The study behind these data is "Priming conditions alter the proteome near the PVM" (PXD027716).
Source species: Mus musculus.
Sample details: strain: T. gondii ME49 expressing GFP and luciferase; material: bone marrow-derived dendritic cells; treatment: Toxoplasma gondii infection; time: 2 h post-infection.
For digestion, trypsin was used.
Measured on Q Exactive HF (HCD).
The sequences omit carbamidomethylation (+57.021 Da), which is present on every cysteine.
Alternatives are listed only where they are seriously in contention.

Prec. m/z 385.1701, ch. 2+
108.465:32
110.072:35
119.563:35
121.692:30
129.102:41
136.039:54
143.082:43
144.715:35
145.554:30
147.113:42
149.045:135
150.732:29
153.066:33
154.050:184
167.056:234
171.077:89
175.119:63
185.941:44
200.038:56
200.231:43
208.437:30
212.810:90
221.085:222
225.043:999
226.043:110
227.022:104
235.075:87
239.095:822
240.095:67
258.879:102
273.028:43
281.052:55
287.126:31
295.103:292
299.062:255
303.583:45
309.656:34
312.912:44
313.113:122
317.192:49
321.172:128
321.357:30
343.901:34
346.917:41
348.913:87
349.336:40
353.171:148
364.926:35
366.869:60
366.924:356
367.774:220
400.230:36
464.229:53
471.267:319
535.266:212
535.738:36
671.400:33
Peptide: SM[+15.9949]AM[+15.9949]AAR - 90%
PTMs: oxidation on M2 and oxidation on M4
Elemental formula: C28H52N10O11S2
Precursor error: -0.3 ppm
Matched intensity: 16%
Cleavages seen: 4 of 6
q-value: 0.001
Organism: Mus musculus
Neutral mass: 768.326 Da
Order taken from the database: S1-M2
Explained peaks: [(171.077, "b2-CH4SO"), (175.119, "y1"), (235.075, "b2"), (317.192, "y3"), (353.171, "precursor-CH4SO++"), (400.230, "y4-CH4SO"), (464.229, "y4"), (471.267, "y5-CH4SO"), (535.266, "y5")]